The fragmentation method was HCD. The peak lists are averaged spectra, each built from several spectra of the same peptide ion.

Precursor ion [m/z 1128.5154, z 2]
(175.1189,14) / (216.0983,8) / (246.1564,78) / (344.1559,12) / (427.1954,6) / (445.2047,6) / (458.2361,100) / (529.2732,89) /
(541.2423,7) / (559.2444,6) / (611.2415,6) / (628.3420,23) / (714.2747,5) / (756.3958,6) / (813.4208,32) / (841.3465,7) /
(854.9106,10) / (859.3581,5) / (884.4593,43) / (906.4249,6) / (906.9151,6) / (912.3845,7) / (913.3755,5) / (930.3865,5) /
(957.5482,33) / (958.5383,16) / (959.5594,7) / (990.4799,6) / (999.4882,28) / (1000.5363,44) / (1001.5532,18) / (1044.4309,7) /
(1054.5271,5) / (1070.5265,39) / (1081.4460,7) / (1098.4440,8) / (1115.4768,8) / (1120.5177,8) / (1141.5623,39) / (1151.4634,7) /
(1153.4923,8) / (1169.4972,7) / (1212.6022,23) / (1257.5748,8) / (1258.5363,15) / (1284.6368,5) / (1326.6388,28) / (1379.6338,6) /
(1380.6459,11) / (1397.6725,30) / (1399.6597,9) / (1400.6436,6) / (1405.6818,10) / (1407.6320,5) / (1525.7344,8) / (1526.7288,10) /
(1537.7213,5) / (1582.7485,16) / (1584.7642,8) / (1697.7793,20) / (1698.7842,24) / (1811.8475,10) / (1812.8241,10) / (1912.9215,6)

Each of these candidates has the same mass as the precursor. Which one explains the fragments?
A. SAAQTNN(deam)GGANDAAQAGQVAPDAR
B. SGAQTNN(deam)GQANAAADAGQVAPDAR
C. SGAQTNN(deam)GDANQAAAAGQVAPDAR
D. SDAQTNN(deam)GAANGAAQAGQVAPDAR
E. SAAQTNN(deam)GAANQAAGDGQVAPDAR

Choice B, SGAQTNN(deam)GQANAAADAGQVAPDAR.

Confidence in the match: confident, 99%
Peak assignments: y(1) = 175.12 | b(3) = 216.10 | y(2) = 246.16 | b(4) = 344.16 | b(5)-H2O = 427.20 | b(5) = 445.20 | y(4) = 458.24 | y(5) = 529.27 | b(6)-H2O = 541.24 | b(6) = 559.24 | y(6) = 628.34 | b(8)-NH3 = 714.27 | y(7) = 756.40 | y(8) = 813.42 | b(9)-H2O = 841.35 | b(9) = 859.36 | y(9) = 884.46 | y(19) 2+ = 906.42 | y(19) 2+ M+1 = 906.92 | b(10)-H2O = 912.38 | b(10)-NH3 = 913.38 | b(10) = 930.39 | y(10) = 999.49 | b(11) = 1044.43 | y(11) = 1070.53 | b(12)-NH3 = 1098.44 | b(12) = 1115.48 | y(12) = 1141.56 | b(13)-NH3 = 1169.50 | y(13) = 1212.60 | y(14) = 1326.64 | y(15)-NH3 = 1380.65 | y(15) = 1397.67 | y(16) = 1525.73 | y(16) M+1 = 1526.73 | y(17) = 1582.75 | y(18) = 1697.78 | y(18) M+1 = 1698.78 | y(19) = 1811.85 | y(19) M+1 = 1812.82